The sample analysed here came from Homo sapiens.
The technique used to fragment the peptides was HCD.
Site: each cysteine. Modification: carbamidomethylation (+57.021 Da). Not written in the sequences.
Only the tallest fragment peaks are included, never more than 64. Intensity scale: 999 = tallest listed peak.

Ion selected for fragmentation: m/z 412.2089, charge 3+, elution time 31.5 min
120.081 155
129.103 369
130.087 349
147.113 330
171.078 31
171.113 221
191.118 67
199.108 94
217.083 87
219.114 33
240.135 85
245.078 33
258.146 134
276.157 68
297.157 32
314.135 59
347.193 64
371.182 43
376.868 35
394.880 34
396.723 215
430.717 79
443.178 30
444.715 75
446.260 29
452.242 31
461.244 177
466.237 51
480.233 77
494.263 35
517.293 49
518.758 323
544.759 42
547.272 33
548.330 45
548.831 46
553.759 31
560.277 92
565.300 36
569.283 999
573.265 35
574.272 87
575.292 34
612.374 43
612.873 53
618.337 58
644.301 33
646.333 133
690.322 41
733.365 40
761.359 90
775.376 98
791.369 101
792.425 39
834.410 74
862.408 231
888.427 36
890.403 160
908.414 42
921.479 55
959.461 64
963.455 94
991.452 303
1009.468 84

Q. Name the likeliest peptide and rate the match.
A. PTDEARAFAEK
Confidence in the match: 99%
Close rivals: none

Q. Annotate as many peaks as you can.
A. 120.081: imm. F, 129.103: y1-H2O, 130.087: y1-NH3, 147.113: y1, 171.113: a2, 191.118: AF-CO internal, 199.108: b2, 217.083: TD internal, 219.114: AF internal, 245.078: DE internal, 258.146: y2-H2O, 276.157: y2, 314.135: b3, 347.193: y3, 371.182: b7++, 396.723: y7++, 443.178: b4, 444.715: b8++, 452.242: y8-H2O++, 461.244: y8++, 480.233: b9++, 494.263: y4, 518.758: y9++, 544.759: b10++, 560.277: y10-H2O++, 565.300: y5, 569.283: y10++, 888.427: b8, 921.479: y8, 959.461: b9

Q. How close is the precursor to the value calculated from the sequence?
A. That is an error of +4.8 ppm, since the calculated m/z is 412.2069.